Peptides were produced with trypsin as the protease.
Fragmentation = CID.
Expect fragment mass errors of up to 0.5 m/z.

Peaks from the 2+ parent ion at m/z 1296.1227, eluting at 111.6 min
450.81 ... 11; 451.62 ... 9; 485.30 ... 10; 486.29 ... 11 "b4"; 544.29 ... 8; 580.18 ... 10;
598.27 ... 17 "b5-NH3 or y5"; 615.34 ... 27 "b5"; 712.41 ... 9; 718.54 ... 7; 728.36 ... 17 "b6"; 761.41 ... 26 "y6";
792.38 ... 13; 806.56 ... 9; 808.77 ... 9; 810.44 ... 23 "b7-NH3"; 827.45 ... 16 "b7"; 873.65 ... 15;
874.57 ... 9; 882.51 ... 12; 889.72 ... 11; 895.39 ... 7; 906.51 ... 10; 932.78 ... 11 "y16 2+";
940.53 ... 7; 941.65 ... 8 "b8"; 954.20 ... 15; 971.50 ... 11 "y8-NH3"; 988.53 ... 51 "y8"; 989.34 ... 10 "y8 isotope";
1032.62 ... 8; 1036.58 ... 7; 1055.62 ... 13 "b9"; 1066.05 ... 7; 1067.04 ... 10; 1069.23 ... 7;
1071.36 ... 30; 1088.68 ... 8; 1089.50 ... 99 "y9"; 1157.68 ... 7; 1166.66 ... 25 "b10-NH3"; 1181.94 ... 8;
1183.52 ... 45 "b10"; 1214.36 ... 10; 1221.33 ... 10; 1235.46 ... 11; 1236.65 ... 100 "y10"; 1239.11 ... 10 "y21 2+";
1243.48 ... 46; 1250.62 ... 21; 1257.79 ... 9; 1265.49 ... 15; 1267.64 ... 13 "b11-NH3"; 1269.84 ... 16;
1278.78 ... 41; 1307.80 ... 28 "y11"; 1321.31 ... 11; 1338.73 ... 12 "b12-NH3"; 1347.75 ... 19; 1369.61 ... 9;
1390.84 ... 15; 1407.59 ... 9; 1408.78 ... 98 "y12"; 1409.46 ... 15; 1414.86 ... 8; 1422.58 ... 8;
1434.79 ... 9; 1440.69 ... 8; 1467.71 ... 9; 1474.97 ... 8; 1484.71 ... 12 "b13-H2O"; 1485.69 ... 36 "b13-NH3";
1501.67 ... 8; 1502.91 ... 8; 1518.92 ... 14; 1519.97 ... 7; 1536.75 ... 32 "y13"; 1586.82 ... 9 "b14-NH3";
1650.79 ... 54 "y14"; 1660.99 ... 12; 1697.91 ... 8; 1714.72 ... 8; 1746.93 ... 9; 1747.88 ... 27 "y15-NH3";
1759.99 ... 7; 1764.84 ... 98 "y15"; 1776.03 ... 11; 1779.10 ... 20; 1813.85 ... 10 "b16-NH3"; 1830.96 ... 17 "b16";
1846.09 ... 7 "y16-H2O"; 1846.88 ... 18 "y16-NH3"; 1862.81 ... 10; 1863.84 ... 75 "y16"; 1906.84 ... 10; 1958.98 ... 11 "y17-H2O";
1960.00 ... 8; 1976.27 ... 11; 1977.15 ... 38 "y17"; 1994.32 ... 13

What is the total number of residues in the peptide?
Residues: 22.

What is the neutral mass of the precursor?
2590.231 Da. Working: subtract the proton mass 1.00728 from the m/z, then multiply by 2.

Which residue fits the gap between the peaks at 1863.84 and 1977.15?
The separation is 113.31, consistent with leucine or isoleucine (L/I) at residue mass 113.08.

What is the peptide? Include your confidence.
NEELEIVNNQTAFTNLYEQGEK(+8)
Estimated confidence: very high, 99%

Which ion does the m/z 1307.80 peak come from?
m/z 1307.80 is identified as y11, representing the last 11 residues (AFTNLYEQGEK), charge 1+.

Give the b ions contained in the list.
b4, b5, b6, b7, b8, b9, b10 and b16.

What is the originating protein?
Phosphoribosylformylglycinamidine synthase subunit PurQ (purQ, P65904), residues 113 to 134.

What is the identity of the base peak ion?
The identity of the m/z 1236.65 peak is y10: the last 10 residues (FTNLYEQGEK), charge 1+.